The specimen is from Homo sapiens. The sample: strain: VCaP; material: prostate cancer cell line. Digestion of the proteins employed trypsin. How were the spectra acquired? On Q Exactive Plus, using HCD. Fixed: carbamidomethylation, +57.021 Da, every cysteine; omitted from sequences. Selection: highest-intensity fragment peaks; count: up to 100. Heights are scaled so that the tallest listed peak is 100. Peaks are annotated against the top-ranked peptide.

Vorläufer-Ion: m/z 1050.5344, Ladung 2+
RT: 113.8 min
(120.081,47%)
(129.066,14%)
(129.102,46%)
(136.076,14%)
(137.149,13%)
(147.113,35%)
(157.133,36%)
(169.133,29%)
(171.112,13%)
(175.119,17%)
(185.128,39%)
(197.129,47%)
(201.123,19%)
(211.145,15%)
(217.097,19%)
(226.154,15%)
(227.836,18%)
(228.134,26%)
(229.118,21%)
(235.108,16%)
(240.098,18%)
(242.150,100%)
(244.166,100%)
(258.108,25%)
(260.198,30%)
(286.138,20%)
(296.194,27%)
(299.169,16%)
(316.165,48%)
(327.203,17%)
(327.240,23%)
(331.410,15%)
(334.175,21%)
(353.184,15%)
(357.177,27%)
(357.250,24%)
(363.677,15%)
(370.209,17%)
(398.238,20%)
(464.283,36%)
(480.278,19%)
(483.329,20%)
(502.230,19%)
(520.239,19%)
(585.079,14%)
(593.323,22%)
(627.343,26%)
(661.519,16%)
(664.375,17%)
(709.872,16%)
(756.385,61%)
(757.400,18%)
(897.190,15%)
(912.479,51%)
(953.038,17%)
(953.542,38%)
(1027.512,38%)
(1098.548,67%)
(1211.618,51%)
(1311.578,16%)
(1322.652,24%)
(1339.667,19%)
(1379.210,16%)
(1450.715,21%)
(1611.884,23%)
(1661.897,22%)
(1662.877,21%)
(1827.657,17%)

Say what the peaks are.
147.11 y1, 260.20 y2, 464.28 y4, 593.32 y5, 756.39 y6, 912.48 y8, 1027.51 y9, 1098.55 y10, 1211.62 y11, 1339.67 y12, 235.11 b2, 334.18 b3, 520.24 b5, 129.10 y1-H2O, 1322.65 y12-NH3, 1450.72 y13-NH3, 217.10 b2-H2O, 316.17 b3-H2O, 502.23 b5-H2O, 286.14 internal VAD, 357.18 internal DLQ, 370.21 internal LQQ, 120.08 immonium F, 136.08 immonium Y

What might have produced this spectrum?
FSVADLQQIADGVYEGFLK (99%)

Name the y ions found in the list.
y1, y2, y4, y5, y6, y8, y9, y10, y11 and y12.